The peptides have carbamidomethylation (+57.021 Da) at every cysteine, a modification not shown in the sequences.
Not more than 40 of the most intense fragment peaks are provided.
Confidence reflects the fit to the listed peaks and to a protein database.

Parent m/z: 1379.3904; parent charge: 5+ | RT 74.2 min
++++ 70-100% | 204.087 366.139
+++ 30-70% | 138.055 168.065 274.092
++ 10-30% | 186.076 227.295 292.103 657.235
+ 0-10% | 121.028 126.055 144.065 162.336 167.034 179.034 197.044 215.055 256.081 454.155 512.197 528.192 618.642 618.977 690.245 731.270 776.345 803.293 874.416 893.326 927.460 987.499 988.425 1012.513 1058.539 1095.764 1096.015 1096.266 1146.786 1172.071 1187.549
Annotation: none made
Ranking: no reliable match
Neutral mass: 6891.916 Da

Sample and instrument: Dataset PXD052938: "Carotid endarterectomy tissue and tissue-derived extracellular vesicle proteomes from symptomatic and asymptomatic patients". Sampled organism(s): Homo sapiens. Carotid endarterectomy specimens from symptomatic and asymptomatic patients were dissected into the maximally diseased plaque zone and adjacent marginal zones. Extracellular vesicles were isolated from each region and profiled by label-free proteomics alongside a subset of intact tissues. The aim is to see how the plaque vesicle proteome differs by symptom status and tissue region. Digestion enzyme: trypsin. Precursors were fragmented using HCD; instrument: Orbitrap Exploris 480.